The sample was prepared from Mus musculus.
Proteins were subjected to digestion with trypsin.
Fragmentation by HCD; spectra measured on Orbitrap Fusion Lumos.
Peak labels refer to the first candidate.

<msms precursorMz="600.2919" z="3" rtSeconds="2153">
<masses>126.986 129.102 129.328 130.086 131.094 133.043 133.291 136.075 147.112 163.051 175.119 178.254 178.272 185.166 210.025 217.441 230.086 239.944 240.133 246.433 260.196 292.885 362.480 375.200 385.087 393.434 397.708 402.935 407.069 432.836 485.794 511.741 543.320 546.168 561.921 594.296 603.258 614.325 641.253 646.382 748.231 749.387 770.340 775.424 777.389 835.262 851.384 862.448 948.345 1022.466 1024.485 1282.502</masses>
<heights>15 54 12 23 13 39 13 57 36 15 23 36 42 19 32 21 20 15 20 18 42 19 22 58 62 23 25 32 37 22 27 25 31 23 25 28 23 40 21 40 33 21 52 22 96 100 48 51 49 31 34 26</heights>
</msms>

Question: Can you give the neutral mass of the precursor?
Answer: Mass (neutral) 1797.854 Da, computed as (m/z − 1.00728) × 3.

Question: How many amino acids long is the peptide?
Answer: Peptide length = 15 residues.

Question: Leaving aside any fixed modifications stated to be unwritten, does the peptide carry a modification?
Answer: Yes, it is modified: carbamidomethylation on C8.

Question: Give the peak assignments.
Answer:
777.389  b7
136.075  imm(Y)
129.102  y1-H2O
770.340  b13²⁺
862.448  y7
260.196  y2
646.382  y5
614.325  b6
133.043  imm(C(cam))
147.112  y1
1022.466  y8
594.296  parent-H2O³⁺
511.741  y8²⁺
130.086  y1-NH3
775.424  y6

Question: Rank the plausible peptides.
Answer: SALRDAYC(+57.02)SEEKELK (prob. 0.99)

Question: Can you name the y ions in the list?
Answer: y1, y2, y5, y6, y7 and y8.

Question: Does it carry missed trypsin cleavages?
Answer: The number of missed sites is 2: after R4 and K12.

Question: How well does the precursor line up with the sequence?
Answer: The error is -1.6 ppm, given a calculated m/z of 600.2928.

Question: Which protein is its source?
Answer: Microtubule-associated protein 1B (Map1b, P14873), residues 1217 to 1231.